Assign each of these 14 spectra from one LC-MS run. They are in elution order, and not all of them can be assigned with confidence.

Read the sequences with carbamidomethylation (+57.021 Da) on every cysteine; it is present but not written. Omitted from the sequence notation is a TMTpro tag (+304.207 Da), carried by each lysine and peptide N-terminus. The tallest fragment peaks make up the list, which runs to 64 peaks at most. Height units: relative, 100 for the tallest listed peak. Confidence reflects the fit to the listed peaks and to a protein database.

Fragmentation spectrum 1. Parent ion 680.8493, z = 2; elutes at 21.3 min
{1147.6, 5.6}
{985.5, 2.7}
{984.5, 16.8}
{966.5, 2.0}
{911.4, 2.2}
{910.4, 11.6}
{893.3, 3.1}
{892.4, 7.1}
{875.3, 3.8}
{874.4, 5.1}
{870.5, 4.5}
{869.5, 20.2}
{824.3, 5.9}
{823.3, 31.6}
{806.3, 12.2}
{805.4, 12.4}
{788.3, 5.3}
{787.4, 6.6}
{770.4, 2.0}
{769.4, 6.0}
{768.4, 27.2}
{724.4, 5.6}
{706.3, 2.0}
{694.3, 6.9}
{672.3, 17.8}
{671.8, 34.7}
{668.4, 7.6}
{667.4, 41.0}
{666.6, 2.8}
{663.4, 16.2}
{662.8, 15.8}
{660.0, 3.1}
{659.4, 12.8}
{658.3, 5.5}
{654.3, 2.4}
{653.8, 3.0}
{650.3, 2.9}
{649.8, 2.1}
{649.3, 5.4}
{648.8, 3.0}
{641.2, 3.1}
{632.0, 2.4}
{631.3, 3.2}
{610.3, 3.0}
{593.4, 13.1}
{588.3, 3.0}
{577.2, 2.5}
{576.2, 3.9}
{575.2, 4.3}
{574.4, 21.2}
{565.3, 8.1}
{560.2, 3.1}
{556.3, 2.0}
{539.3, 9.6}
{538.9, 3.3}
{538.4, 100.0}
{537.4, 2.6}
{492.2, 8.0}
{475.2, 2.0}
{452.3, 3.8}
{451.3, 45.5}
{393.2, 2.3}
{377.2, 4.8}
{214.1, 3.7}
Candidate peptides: no reliable match

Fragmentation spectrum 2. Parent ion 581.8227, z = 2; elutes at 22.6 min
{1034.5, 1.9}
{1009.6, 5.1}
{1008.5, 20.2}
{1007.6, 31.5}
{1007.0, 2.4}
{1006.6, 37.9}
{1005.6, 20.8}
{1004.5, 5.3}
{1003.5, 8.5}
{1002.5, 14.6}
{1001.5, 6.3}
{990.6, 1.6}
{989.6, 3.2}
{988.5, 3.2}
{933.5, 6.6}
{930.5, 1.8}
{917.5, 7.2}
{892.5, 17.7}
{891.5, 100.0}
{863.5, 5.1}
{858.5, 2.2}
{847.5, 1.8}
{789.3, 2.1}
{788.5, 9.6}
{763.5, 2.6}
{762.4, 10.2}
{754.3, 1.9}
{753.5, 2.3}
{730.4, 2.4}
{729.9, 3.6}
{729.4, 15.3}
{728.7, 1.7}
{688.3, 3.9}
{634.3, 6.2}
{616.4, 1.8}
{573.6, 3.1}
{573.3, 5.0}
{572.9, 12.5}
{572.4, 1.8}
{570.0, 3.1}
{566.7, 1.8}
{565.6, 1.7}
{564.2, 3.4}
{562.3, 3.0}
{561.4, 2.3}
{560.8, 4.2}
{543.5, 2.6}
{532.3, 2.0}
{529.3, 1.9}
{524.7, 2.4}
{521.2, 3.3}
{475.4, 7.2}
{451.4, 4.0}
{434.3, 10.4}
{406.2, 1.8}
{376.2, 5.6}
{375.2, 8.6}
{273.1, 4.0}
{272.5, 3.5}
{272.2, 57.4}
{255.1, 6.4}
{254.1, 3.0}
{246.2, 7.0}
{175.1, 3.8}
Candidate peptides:
1) ESIQEPR | 0.85
2) none of these | 0.15
Modifications: only the fixed ones
Cleavages seen: 6 of 6
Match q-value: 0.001
Taxon: Homo sapiens
Assigned peaks: 175.1 [y1]; 254.1 [y2-H2O]; 255.1 [y2-NH3]; 272.2 [y2]; 406.2 [a1]; 434.3 [b1]; 521.2 [b2]; 572.9 [prec-H2O²⁺]; 634.3 [b3]; 729.4 [y6]; 762.4 [b4]; 763.5 [b4 isotope]; 863.5 [a5]; 891.5 [b5]; 892.5 [b5 isotope]; 988.5 [b6]

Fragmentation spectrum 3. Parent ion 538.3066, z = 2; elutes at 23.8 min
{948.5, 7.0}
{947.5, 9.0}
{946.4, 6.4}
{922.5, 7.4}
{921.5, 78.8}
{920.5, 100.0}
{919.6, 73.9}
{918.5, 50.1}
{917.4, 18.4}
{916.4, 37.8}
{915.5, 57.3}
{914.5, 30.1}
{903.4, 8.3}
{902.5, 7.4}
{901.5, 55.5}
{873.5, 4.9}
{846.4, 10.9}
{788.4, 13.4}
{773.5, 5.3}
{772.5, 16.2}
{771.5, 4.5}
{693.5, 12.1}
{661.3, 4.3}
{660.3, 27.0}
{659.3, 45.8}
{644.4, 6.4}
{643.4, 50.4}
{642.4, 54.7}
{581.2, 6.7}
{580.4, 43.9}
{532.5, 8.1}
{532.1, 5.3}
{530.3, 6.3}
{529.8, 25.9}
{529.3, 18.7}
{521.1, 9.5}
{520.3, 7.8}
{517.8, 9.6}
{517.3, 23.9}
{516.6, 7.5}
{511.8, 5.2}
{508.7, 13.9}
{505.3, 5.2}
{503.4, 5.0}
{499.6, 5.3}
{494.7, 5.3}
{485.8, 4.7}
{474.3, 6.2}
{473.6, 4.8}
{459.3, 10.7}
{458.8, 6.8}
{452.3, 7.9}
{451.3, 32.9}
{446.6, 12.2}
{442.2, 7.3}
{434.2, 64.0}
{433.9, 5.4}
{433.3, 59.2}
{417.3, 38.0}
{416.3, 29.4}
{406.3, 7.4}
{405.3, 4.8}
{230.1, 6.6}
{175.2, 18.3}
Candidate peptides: no confident match

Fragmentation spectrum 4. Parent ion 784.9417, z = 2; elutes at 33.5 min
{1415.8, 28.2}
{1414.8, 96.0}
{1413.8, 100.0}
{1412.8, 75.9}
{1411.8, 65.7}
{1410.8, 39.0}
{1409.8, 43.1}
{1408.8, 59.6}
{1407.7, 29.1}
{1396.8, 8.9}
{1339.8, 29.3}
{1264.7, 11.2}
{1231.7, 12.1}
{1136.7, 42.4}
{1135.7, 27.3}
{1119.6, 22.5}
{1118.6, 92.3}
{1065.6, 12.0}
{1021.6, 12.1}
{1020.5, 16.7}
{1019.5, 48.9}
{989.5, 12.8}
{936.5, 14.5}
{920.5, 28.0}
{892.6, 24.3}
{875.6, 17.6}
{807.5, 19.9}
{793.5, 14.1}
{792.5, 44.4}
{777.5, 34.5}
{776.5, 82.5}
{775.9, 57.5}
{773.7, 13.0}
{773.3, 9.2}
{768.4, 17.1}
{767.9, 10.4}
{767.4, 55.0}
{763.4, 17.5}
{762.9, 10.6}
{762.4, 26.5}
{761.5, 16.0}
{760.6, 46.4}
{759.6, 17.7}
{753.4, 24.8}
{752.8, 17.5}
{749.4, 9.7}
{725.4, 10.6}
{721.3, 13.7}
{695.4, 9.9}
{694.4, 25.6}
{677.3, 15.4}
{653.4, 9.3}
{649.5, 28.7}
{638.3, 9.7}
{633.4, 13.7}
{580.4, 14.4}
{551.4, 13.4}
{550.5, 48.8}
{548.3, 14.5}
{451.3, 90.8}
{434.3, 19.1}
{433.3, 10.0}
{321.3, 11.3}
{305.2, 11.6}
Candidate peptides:
1) ENEDQVVK | 0.95
Modifications: only the fixed ones
Cleavages seen: 7 of 7
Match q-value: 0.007
Taxon: Homo sapiens
Assigned peaks: 434.3 [b1]; 451.3 [y1]; 548.3 [b2]; 550.5 [y2]; 551.4 [y2 isotope]; 649.5 [y3 or a3]; 677.3 [b3]; 760.6 [y4-NH3]; 761.5 [y4-NH3 isotope]; 775.9 [prec-H2O²⁺]; 792.5 [b4]; 793.5 [b4 isotope]; 875.6 [y5-NH3]; 892.6 [y5]; 920.5 [b5]; 1019.5 [b6]; 1020.5 [b6 isotope]; 1021.6 [y6]; 1118.6 [b7]; 1119.6 [b7 isotope]; 1135.7 [y7]

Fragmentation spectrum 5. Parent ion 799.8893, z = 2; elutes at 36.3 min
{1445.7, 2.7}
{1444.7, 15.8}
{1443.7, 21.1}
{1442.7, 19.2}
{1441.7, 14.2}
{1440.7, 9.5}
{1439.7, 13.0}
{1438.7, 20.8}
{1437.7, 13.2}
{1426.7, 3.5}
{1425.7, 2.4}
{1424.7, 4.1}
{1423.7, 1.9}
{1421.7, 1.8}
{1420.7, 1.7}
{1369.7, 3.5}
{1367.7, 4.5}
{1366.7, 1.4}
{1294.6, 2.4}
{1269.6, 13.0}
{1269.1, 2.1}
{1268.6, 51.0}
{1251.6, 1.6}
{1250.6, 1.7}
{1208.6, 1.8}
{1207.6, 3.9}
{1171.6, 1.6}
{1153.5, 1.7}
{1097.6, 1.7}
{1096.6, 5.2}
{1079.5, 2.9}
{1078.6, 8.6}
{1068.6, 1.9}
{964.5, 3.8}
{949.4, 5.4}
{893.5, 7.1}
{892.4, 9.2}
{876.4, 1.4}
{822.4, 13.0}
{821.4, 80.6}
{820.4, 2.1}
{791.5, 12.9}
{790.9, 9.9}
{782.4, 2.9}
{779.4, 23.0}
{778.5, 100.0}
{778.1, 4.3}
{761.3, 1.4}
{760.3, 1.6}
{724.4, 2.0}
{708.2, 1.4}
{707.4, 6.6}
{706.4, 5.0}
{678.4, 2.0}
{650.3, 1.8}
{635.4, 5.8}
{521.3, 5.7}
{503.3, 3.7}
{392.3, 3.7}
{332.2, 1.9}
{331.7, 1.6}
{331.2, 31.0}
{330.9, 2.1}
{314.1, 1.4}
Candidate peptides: no reliable match

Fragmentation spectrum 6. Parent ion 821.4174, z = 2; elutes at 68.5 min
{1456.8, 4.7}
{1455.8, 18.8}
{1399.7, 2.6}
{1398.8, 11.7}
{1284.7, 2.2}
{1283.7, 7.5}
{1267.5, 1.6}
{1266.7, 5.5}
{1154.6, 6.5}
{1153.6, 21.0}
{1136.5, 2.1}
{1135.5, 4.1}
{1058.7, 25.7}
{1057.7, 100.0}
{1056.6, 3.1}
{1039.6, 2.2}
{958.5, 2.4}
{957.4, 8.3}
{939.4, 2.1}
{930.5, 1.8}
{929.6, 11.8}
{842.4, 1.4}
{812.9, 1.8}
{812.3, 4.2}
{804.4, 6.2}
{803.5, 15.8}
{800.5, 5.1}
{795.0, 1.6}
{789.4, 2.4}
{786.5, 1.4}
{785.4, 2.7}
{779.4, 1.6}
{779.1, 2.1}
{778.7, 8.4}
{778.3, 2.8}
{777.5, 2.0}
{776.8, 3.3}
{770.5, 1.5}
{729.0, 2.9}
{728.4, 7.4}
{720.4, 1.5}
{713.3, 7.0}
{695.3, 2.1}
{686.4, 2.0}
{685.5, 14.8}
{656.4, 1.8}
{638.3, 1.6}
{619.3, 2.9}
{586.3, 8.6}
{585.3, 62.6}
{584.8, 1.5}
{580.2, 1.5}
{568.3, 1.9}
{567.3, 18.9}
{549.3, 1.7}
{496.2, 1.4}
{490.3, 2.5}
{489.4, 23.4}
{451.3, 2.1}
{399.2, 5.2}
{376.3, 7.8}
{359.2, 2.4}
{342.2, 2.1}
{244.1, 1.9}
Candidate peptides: no peptide assigned

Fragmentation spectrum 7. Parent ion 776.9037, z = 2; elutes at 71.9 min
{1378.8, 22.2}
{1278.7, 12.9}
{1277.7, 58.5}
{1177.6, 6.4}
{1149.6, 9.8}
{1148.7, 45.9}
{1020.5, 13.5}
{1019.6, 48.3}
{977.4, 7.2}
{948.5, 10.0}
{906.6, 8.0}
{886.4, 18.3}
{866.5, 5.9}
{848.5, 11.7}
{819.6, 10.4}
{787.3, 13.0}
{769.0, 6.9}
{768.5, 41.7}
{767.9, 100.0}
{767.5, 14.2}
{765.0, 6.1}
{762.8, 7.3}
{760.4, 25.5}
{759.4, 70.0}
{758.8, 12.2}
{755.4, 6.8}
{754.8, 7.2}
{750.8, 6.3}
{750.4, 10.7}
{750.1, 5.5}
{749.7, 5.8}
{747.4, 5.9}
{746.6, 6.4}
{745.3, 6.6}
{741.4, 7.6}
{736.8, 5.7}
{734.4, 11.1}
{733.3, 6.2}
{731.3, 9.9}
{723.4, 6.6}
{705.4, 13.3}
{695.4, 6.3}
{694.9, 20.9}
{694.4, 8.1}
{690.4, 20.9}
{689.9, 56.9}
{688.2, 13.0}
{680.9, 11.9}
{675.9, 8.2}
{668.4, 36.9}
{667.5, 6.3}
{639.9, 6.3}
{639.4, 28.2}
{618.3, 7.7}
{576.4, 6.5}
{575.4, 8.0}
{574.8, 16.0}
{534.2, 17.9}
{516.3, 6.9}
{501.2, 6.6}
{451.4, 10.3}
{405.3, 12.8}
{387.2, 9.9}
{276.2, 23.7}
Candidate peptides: no peptide assigned

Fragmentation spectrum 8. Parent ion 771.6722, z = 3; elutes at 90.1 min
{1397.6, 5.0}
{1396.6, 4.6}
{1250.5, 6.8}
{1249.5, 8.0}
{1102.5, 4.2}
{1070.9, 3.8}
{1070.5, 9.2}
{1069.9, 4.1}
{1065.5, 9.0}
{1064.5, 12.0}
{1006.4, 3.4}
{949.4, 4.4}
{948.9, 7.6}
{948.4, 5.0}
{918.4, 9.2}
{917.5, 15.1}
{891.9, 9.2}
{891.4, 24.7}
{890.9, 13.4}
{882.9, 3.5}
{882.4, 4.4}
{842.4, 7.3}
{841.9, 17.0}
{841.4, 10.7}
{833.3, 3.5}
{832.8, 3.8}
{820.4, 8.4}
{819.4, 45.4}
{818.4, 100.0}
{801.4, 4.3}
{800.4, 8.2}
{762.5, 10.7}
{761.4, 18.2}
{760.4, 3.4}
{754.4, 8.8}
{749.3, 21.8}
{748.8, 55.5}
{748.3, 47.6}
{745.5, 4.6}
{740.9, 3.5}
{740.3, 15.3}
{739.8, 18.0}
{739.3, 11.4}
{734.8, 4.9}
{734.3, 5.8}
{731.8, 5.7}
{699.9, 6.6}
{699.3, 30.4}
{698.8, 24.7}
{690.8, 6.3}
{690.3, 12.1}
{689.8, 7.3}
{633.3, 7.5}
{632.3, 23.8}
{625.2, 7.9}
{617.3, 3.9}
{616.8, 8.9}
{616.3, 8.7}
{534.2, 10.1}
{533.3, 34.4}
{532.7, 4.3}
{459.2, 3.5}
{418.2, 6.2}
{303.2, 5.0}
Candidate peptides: not identified

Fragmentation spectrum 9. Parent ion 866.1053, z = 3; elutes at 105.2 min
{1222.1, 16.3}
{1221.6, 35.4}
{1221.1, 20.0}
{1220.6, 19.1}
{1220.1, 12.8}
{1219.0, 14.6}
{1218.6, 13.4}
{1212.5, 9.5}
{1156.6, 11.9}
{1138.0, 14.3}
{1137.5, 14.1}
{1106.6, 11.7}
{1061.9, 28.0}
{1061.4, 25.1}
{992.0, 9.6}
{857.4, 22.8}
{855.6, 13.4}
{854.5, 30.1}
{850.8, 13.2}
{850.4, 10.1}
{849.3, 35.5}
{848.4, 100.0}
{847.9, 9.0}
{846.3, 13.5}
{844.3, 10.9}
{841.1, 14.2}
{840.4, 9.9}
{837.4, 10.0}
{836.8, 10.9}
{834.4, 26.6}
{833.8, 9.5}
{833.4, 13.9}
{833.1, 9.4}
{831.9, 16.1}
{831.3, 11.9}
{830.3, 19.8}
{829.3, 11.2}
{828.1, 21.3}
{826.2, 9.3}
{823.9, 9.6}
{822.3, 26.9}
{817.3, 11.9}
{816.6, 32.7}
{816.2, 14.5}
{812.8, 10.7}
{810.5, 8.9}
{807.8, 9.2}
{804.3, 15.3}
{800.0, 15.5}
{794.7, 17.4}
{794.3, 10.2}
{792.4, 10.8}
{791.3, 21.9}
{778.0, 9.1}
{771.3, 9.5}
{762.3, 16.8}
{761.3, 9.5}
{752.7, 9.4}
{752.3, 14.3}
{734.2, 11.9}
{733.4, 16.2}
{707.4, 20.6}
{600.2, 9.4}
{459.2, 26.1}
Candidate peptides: no peptide assigned

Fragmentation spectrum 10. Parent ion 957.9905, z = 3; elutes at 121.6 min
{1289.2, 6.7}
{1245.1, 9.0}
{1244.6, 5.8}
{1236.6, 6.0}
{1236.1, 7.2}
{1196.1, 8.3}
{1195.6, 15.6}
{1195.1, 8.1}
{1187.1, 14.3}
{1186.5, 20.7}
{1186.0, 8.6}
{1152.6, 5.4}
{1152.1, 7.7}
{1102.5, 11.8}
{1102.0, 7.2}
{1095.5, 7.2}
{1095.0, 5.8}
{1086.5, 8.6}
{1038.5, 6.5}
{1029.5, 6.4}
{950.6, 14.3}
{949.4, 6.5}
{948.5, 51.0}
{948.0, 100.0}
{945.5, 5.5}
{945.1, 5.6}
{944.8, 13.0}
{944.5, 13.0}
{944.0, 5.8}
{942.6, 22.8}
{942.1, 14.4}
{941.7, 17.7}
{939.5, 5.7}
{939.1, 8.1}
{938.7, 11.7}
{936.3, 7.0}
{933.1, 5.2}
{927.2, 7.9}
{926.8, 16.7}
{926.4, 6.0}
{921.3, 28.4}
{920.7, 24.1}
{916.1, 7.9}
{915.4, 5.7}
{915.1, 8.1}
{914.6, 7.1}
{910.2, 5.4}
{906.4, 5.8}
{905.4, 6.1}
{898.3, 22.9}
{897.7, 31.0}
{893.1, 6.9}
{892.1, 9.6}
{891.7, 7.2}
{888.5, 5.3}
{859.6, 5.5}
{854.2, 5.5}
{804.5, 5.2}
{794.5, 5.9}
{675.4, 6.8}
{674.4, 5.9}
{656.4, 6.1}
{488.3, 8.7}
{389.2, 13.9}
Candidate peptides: none found

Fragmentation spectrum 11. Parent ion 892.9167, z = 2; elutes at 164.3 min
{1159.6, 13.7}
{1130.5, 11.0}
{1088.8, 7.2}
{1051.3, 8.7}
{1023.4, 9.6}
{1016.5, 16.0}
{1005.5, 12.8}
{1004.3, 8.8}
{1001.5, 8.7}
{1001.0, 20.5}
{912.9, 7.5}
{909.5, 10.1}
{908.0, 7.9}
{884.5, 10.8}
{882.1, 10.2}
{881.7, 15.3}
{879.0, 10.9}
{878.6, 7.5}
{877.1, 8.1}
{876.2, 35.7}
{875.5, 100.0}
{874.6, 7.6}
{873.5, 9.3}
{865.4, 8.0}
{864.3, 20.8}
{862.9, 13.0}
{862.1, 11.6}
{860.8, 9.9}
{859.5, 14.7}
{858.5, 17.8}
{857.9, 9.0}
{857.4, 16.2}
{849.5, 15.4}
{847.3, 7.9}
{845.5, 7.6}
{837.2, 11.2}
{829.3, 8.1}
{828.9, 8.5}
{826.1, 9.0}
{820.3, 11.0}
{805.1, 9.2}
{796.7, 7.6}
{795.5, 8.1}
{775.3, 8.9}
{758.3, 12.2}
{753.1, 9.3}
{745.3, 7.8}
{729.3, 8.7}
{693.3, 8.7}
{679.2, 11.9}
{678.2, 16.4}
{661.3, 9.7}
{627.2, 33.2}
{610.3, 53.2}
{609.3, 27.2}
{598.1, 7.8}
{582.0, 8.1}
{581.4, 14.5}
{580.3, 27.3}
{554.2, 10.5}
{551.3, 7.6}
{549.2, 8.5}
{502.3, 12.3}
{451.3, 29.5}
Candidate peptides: no reliable match

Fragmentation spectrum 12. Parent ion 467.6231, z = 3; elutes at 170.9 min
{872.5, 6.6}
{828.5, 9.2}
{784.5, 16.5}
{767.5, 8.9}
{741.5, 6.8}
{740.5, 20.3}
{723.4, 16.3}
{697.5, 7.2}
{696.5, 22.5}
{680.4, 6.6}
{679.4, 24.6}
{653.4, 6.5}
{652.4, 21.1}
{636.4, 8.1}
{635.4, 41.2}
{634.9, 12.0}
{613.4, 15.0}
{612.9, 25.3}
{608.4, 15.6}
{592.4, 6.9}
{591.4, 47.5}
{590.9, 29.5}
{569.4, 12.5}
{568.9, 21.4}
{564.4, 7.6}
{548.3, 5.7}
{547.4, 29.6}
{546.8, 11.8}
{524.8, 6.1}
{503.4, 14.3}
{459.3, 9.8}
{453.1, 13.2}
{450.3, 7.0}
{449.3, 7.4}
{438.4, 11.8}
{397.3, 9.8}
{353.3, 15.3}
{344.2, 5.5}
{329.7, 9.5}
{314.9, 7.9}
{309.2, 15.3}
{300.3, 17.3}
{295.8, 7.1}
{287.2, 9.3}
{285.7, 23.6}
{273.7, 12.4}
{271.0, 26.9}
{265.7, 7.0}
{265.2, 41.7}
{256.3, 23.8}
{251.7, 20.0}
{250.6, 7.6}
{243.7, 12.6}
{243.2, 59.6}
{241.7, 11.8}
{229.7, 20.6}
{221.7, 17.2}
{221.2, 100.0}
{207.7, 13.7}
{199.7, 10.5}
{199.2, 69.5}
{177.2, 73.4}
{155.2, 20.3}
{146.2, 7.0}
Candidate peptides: unassigned

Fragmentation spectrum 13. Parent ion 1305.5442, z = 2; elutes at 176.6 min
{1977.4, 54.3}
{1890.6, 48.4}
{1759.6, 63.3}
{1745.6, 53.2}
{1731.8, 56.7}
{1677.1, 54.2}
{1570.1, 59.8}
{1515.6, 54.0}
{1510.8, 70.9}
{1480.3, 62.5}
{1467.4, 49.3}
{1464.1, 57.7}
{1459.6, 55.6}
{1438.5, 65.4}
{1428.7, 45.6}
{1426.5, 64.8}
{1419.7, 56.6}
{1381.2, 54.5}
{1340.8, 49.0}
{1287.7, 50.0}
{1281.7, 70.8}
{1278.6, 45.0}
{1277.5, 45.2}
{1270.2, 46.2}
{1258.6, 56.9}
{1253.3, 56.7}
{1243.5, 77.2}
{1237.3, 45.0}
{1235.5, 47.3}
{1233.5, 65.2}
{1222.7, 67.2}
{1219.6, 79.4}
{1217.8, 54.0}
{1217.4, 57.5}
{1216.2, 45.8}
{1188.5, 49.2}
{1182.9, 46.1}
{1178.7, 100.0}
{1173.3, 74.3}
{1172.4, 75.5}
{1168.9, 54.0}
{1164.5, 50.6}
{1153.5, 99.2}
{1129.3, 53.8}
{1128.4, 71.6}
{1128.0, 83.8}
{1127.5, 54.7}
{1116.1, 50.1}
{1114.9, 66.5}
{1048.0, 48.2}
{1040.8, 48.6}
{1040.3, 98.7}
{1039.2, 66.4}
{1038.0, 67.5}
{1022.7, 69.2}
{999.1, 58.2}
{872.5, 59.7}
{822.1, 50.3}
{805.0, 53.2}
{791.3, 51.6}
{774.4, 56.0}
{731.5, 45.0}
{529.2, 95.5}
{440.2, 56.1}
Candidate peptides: not identified

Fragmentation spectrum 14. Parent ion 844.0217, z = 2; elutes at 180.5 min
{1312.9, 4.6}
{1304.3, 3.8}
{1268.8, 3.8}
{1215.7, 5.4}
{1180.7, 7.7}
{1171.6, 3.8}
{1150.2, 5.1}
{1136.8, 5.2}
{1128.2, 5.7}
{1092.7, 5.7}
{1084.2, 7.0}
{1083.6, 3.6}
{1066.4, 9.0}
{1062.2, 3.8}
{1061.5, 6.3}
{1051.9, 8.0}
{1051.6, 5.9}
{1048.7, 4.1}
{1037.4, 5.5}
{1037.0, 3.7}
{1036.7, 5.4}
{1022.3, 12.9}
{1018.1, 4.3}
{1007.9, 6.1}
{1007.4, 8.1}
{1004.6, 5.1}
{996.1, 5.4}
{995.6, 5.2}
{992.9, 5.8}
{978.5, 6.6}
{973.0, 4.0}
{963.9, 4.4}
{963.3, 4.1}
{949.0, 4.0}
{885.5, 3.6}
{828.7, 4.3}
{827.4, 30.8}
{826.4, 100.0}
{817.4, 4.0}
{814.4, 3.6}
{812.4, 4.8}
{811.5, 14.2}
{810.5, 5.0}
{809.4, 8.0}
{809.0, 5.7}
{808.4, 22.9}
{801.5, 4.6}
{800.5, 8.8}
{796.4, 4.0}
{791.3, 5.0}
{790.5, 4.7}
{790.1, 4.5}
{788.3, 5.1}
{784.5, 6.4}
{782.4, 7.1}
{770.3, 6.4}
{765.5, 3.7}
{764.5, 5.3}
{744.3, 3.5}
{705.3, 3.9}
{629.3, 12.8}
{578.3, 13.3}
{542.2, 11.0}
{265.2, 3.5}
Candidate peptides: unassigned

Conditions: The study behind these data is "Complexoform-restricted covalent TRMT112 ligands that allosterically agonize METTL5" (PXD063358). The material is from Homo sapiens. The sample: strain: Ramos; material: cells; extract: streptavidin enrichment of probe-labelled proteins (protein-directed ABPP); method: TMT multiplex, MS3, Orbitrap; multiplexed conditions: DMSO or competitors FWG-1A, FWG-1B, FWG-2A, FWG-2B (50 µM, 3 h) followed by alkyne probes FWG-3A, FWG-3B, FWG-4A, FWG-4B (10 µM, 1 h); fraction: 03. The digestion used trypsin. Fragmented by CID. MS2 resolution: low (0.5 m/z tolerance).